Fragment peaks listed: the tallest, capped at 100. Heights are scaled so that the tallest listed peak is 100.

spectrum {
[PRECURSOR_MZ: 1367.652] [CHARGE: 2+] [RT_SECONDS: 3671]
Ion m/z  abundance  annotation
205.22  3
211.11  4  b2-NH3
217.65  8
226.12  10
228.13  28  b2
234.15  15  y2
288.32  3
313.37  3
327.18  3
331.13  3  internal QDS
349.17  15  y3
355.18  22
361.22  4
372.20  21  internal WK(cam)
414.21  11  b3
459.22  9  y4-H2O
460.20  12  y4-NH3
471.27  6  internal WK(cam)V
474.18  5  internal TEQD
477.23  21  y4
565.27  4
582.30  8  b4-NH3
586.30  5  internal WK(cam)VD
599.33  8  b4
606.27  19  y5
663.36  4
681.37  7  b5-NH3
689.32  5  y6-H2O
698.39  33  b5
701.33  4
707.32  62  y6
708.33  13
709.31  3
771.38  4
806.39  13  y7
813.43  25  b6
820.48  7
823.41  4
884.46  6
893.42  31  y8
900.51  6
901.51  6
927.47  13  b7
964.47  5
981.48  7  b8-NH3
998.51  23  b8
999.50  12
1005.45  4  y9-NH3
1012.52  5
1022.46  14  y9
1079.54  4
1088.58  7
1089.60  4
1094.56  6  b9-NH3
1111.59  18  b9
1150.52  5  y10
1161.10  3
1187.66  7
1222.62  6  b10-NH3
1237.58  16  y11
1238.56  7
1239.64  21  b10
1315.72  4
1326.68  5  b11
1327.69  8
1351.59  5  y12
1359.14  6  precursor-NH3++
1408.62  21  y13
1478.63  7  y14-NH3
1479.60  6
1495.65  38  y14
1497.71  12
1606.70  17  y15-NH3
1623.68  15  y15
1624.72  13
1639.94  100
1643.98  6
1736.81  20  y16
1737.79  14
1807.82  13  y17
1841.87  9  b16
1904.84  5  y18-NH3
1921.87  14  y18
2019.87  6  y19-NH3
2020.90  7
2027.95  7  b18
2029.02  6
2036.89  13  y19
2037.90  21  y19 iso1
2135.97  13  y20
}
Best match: VQWK(cam)VDNALQSGNSQESVTEQDSK
Probability: 0.90
Molecular formula: C113H180N34O45 | Monoisotopic mass: 2733.2842 Da | Intensity explained: 68% | Bonds covered: 21 of 23 | Order not shown by the fragments: V1-Q2, S23-K24

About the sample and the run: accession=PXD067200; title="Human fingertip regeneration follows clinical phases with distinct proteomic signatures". The material is from Homo sapiens. Wound fluid proteins separated by gel; gel regions excised, reduced, alkylated, in-gel trypsin digested; retention time peptide standards spiked; nano-LC with trap column, 90 min gradient; Q Exactive HF data-dependent acquisition, label-free. Conditions of this sample: material: wound fluid; clinical group: fingertip amputation wound; treatment: silicone finger cap. Proteolysis was carried out with trypsin. Mass spectrometer used: Q Exactive HF.